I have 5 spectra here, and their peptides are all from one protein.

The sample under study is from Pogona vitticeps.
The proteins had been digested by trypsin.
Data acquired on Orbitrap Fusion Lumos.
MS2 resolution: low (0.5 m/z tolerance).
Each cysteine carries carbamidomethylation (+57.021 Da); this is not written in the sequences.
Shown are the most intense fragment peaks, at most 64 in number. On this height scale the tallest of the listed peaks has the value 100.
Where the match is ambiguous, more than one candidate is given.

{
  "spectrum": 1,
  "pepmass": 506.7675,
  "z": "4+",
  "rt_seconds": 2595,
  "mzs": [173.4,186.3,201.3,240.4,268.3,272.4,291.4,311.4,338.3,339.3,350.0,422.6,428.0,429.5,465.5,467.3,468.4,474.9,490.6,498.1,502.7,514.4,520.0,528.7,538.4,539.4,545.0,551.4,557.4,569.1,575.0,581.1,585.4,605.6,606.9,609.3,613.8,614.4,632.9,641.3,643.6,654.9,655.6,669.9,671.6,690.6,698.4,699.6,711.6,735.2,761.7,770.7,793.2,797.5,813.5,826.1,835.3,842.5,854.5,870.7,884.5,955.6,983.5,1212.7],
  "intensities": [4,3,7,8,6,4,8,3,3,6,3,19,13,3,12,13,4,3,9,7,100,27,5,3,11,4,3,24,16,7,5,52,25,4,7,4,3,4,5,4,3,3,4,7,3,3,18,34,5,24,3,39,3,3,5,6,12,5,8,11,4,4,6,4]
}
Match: QGVAEAAGKTKEGVLYMGSK
Probability: 99%
Annotation:
  502.7 precursor-H2O++++
  581.1 y17+++
  770.7 y15++
  699.6 y13++
  514.4 y15+++
  585.4 y5
  551.4 y16-H2O+++ or y16-NH3+++
  735.2 y14++
  698.4 y6
  557.4 y16+++
  467.3 b5-H2O
  428.0 y8++
  835.3 y16++
  870.7 y17++
  538.4 b6-H2O
  490.6 y14+++
  854.5 y8
  291.4 y3
  606.9 y11++
  339.3 b4-NH3
  983.5 y9
  468.4 b5-H2O M+1
  1212.7 y11
  614.4 b13++
  609.3 b7-H2O
  338.3 b4-H2O
  797.5 y7

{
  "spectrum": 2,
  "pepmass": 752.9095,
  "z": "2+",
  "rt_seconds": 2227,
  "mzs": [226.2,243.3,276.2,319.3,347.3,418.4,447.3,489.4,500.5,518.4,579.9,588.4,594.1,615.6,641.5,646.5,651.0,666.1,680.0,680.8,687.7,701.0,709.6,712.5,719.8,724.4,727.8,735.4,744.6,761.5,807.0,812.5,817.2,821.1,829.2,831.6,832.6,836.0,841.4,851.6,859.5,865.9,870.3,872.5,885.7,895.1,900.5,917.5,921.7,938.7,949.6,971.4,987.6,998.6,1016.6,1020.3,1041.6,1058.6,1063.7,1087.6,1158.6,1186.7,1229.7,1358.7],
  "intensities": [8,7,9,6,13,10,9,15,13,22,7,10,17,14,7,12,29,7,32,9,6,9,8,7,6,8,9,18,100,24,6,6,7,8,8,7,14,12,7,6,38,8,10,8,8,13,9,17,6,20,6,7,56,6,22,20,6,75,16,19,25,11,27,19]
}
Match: GFNKAKDGVVAAAEK
Probability: 99%
Annotation:
  1058.6 y11
  987.6 y10
  859.5 y9
  680.0 b14++
  651.0 y13++
  1229.7 b13
  1158.6 b12
  761.5 b7
  1016.6 b10
  518.4 b5
  1087.6 b11
  1358.7 b14
  594.1 y12++
  917.5 b9
  489.4 y5
  347.3 y3
  646.5 b6
  1186.7 y12
  418.4 y4
  588.4 y6
  276.2 y2
  900.5 b9-NH3
  447.3 b4
  724.4 y14++
  841.4 y9-H2O
  579.9 b12++
  319.3 b3
  1041.6 y11-NH3
  998.6 b10-H2O

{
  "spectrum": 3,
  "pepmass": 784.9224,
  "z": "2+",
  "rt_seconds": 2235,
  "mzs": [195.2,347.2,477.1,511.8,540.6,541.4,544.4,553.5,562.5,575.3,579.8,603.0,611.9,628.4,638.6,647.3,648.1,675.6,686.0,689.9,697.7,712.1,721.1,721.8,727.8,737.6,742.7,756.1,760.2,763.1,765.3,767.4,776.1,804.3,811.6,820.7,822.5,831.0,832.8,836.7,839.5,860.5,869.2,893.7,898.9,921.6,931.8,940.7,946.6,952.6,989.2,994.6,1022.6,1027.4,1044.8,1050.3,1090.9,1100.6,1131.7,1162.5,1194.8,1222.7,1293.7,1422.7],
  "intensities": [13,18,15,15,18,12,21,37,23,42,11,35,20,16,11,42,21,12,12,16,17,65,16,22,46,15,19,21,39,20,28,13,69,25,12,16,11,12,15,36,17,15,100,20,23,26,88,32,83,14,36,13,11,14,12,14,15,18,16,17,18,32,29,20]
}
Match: TRDGVVHGVTTVAEK
Probability: 99%
Annotation:
  776.1 precursor-H2O++
  712.1 b14++
  647.3 b13++ or y13-H2O++
  1222.7 b12
  1293.7 b13
  765.3 b7
  921.6 b9
  804.3 y8 or b8-H2O
  562.5 b11++
  1422.7 b14
  347.2 y3
  628.4 b6
  511.8 b10++ or y10-H2O++
  1022.6 b10
  822.5 b8

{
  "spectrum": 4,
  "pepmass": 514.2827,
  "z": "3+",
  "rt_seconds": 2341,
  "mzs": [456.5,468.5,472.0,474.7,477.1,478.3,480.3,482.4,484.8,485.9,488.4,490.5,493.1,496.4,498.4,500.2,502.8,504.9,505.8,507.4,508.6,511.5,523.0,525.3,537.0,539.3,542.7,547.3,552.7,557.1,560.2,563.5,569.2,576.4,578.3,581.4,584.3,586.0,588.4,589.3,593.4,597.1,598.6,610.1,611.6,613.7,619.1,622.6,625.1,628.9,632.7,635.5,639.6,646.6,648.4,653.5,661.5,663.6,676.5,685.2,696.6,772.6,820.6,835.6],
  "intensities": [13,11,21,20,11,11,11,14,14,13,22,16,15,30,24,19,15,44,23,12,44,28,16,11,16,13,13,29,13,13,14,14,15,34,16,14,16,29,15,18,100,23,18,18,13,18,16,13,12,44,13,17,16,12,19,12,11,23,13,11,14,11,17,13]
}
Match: DGVVHGVTTVAEKTK
Probability: 98%
Annotation:
  576.4 y5
  635.5 y12++
  685.2 y13++

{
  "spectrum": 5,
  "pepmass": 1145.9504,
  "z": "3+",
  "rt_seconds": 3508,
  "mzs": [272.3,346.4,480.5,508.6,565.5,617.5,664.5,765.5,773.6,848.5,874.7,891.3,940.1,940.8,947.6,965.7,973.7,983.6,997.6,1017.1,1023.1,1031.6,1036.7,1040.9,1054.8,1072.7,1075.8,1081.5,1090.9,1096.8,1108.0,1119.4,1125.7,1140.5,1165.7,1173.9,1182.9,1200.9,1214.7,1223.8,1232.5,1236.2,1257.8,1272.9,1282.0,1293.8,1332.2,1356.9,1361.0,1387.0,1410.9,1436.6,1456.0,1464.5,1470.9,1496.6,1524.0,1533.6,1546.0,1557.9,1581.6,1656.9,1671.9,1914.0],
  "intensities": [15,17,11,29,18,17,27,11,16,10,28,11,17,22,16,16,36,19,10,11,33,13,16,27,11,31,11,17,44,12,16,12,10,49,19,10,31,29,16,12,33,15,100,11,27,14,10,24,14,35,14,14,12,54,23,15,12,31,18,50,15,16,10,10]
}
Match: DGVVHGVTTVAEKTKEQVSNVGGAVVTGVTAVAQK
Probability: 99%
Annotation:
  1257.8 y14
  1464.5 y30++
  1557.9 y17
  973.7 y10
  1387.0 y28++
  1232.5 b25++
  1533.6 y31++
  1182.9 b24++
  1072.7 y11
  1200.9 y13
  874.7 y9
  1040.9 b20++
  664.5 b7
  1282.0 b26++
  1356.9 y15
  1470.9 y16
  983.6 b19++
  1165.7 b12
  565.5 b6
  1546.0 b32++
  940.1 b18++
  617.5 y6
  1081.5 b21-H2O++
  346.4 y3
  1036.7 b11
  965.7 b10
  1656.9 y18
  773.6 y8
  1108.0 y34+++
  947.6 b10-H2O
  1581.6 b33++
  272.3 b3
  1496.6 b31++
  1236.2 y25++
  1361.0 b28++
  1436.6 y29++
  1293.8 b13
  1456.0 y30-H2O++
  765.5 b8
  1272.9 b26-H2O++
  1054.8 y11-H2O or b33+++
  848.5 b9-H2O
  1914.0 y20
  1173.9 b24-H2O++
  1332.2 b27++

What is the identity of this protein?
Alpha-synuclein (SNCA, A0A6J0U1H5).

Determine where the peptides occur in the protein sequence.
GFNKAKDGVVAAAEK (7-21), QGVAEAAGKTKEGVLYMGSK (24-43), TRDGVVHGVTTVAEK (44-58), DGVVHGVTTVAEKTK (46-60), DGVVHGVTTVAEKTKEQVSNVGGAVVTGVTAVAQK (46-80).

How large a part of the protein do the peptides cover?
72 of 140 amino acid residues (51%).